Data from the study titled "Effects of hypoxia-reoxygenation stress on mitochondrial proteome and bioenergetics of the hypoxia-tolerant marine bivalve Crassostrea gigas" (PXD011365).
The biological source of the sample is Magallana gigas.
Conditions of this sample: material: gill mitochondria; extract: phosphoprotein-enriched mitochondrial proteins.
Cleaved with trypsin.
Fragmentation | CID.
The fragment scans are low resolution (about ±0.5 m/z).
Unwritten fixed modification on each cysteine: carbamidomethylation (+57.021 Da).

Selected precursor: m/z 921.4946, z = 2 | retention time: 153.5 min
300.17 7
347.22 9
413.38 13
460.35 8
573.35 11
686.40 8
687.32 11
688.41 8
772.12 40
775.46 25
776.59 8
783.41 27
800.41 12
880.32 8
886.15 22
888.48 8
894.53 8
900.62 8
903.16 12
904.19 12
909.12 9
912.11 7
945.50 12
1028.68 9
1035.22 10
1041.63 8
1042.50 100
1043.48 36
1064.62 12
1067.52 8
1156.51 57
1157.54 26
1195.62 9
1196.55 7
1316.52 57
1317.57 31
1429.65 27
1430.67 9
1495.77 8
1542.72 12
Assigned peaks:
y3 +AEK: 347.22
y4 +I: 460.35
y5 +I: 573.35
y7 +SD: 775.46
y8 +L: 888.48
y9 +G: 945.50
y10 +P: 1042.50
y11 +N: 1156.51
y12 +C: 1316.52
y13 +L: 1429.65
y14 +L: 1542.72
y14++: 772.12
b2 +WL: 300.17
b3 +L: 413.38
b5 +LC: 686.40
b6 +N: 800.41
b9 +PGL: 1067.52
b13: 1495.77
b6-NH3: 783.41
b7-NH3: 880.32
y7 isotope: 776.59
y10 isotope: 1043.48
y11 isotope: 1157.54
y12 isotope: 1317.57
y13 isotope: 1430.67
Possible identities:
* WLLLCNPGLSDIIAEK: confident
PTMs: only the fixed ones
Chemical formula: C84H136N20O24S
Calculated mass: 1840.9757 Da
Matched intensity: 79%
Backbone bonds with an ion: 11 of 15
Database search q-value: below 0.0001
Precursor neutral mass: 1840.975 Da